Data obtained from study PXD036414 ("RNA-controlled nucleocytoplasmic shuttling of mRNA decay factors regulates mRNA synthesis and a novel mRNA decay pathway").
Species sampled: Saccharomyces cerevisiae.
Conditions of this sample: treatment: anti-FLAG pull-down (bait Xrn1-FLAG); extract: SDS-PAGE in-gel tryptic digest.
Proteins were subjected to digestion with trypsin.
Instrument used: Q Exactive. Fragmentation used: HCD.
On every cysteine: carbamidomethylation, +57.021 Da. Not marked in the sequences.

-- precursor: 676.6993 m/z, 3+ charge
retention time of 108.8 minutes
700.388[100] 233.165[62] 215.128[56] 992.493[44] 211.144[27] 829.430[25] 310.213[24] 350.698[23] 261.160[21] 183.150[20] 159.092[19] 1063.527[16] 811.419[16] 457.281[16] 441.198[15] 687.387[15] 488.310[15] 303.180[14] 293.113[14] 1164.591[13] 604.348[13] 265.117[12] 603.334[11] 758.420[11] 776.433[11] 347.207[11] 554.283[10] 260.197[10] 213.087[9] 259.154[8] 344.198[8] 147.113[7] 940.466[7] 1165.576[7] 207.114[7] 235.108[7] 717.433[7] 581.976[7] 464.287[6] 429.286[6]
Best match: FLPLVFFTAYEPDVELK
P(correct): 99%
Other contenders: none
Molecular formula: C101H146N18O26 | Calculated mass: 2027.0656 Da | Mass error: +5.2 ppm | Backbone bonds with an ion: 10 of 16 | Source protein: Sister chromatid cohesion protein PDS5 (PDS5, Q04264) | Protein positions: 977-993 | Species: Saccharomyces cerevisiae
What each peak is: 147.113 -> y1+, 260.197 -> y2+, 488.310 -> y4+, 603.334 -> y5+, 700.388 -> y6+, 350.698 -> y6++, 829.430 -> y7+, 992.493 -> y8+, 1063.527 -> y9+, 261.160 -> b2+, 717.433 -> b6+, 811.419 -> y7-H2O+, 233.165 -> a2+, 183.150 -> LP-CO internal, 207.114 -> AY-CO internal, 211.144 -> LP internal, 213.087 -> PD internal, 235.108 -> AY internal, 265.117 -> YE-CO internal, 293.113 -> YE internal, 310.213 -> PLV internal, 441.198 -> EPDV internal, 457.281 -> PLVF internal, 554.283 -> PDVEL internal, 604.348 -> PLVFF internal